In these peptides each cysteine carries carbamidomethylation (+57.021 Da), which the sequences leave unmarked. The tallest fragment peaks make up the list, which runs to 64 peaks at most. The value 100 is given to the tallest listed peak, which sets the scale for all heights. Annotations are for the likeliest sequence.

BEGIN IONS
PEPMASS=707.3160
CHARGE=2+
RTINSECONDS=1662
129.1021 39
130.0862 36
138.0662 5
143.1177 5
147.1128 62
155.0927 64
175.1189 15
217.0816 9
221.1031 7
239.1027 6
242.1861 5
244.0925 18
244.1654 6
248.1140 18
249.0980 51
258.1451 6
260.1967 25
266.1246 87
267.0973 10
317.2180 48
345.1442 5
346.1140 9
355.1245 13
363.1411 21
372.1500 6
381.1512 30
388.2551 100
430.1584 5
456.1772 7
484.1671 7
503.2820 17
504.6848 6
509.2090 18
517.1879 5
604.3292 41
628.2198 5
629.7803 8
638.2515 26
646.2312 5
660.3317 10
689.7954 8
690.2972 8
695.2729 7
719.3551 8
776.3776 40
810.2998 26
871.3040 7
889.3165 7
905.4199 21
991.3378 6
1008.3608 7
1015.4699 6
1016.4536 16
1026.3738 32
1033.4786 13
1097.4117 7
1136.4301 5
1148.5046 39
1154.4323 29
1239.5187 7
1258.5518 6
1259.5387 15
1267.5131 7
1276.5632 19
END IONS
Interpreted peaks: 129.1021 -> y1-H2O+; 130.0862 -> y1-NH3+; 147.1128 -> y1+; 217.0816 -> internal DT; 242.1861 -> y2-H2O+; 244.0925 -> internal QD; 248.1140 -> b2-H2O+; 249.0980 -> b2-NH3+; 260.1967 -> y2+; 266.1246 -> b2+; 317.2180 -> y3+; 363.1411 -> b3-H2O+; 372.1500 -> internal QDQ; 381.1512 -> b3+; 388.2551 -> y4+; 430.1584 -> internal DQEG; 456.1772 -> b8++; 503.2820 -> y5+; 504.6848 -> b9-H2O++; 509.2090 -> b4+; 604.3292 -> y6+; 629.7803 -> y12-H2O++; 638.2515 -> b5+; 695.2729 -> b6+; 719.3551 -> y7+; 776.3776 -> y8+; 810.2998 -> b7+; 905.4199 -> y9+; 1008.3608 -> b9-H2O+; 1015.4699 -> y10-H2O+; 1016.4536 -> y10-NH3+; 1026.3738 -> b9+; 1033.4786 -> y10+; 1097.4117 -> b10+; 1136.4301 -> b11-H2O+; 1148.5046 -> y11+; 1154.4323 -> b11+; 1239.5187 -> a12+; 1258.5518 -> y12-H2O+; 1259.5387 -> y12-NH3+; 1267.5131 -> b12+; 1276.5632 -> y12+
Matches:
* HQDQEGDTDAGLK: almost certain
PTMs: none | Formula: C56H88N18O25 | Explained intensity: 82% | Precursor neutral mass: 1412.617 Da

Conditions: Species of origin: Homo sapiens. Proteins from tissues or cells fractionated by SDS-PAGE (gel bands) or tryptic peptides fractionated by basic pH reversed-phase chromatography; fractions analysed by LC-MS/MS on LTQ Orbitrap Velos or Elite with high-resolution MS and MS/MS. Conditions of this sample: clinical group: histologically normal; time: fetal; material: brain; extract: basic reversed-phase peptide fractionation; method: basic reversed-phase fractionation, LTQ Orbitrap Elite; fraction: 18. Tandem mass spectra were obtained by HCD.